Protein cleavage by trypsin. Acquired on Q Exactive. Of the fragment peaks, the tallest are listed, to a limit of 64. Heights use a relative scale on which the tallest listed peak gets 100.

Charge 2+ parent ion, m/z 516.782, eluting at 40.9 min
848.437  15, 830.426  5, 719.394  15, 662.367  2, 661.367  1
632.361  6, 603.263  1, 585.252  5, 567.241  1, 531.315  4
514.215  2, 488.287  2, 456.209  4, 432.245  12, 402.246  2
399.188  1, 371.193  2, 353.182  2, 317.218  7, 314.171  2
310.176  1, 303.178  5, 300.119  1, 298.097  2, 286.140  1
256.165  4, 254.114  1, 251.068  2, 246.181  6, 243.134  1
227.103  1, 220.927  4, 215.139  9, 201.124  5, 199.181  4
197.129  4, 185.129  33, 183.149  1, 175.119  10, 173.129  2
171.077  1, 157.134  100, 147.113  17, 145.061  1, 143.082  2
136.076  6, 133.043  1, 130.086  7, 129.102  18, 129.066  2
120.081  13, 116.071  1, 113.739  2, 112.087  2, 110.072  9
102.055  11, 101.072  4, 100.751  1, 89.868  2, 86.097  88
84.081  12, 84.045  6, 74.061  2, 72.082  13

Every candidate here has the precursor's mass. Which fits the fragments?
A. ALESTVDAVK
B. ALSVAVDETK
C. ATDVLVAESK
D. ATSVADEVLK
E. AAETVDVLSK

Choice A (ALESTVDAVK). Matched b and y ions by option: 10 for A, 3 for B, 1 for C, 1 for D and 2 for E.

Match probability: 99%
Marked peaks: 72.082 [V immonium]; 74.061 [T immonium]; 84.045 [E-18 immonium]; 84.081 [K-17 immonium]; 86.097 [L/I immonium]; 102.055 [E immonium]; 129.102 [y1-18]; 130.086 [y1-17]; 147.113 [y1]; 157.134 [a2]; 173.129 [TV-28 internal]; 185.129 [b2]; 201.124 [TV internal]; 215.139 [LE-28 internal]; 243.134 [LE internal]; 246.181 [y2]; 286.140 [VDA internal]; 314.171 [b3]; 317.218 [y3]; 432.245 [y4]; 531.315 [y5]; 632.361 [y6]; 719.394 [y7]; 830.426 [y8-18]; 848.437 [y8]